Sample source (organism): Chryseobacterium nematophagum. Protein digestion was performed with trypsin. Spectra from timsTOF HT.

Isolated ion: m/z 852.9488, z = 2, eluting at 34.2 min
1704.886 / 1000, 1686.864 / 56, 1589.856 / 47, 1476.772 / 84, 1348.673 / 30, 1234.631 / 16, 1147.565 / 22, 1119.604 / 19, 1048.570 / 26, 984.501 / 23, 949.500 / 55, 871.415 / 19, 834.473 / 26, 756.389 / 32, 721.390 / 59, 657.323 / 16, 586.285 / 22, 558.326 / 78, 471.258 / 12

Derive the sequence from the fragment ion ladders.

For precursor m/z 852.9488 and charge 2+: neutral mass 1703.883 Da.

y series, C-terminal end first, starting from the mass of water plus a proton (19.018):
y(n) 558.326: +539.308 = an open gap
y(n) 721.390: +163.064 = Y
y(n) 834.473: +113.083 = L/I
y(n) 949.500: +115.027 = D
y(n) 1048.570: +99.070 = V
y(n) 1119.604: +71.034 = A
y(n) 1234.631: +115.027 = D
y(n) 1348.673: +114.042 = N
y(n) 1476.772: +128.099 = K
y(n) 1589.856: +113.084 = L/I
Whole peptide (MH+) minus the last y ion: 115.03 = tentatively D

b ions, from the N-terminus, starting at a proton (1.007):
b(n) 471.258: +470.251 = an open gap
b(n) 586.285: +115.027 = D
b(n) 657.323: +71.038 = A
b(n) 756.389: +99.066 = V
b(n) 871.415: +115.026 = D
b(n) 984.501: +113.086 = L/I
b(n) 1147.565: +163.064 = Y
Final b -> MH+ less water: 539.31 = an open gap

Result: <gap 115.03>LKNDAVDLY<gap 539.308>, incomplete where a mass is shown. Any L could be I.

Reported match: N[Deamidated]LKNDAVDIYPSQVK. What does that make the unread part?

115.03 Da is N[Deamidated], whose residues add up to 115.027.
539.308 Da is PSQVK, whose residues add up to 539.307.
The peptide's calculated mass is 1703.873 Da.

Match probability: 0.98
Annotation: b4+ (471.26) | y5+ (558.33) | b5+ (586.29) | b6+ (657.32) | y6+ (721.39) | b7+ (756.39) | y7+ (834.47) | b8+ (871.42) | y8+ (949.50) | b9+ (984.50) | y9+ (1048.57) | y10+ (1119.60) | b10+ (1147.57) | y11+ (1234.63) | y12+ (1348.67) | y13+ (1476.77) | y14+ (1589.86) | precursor+ (1704.89)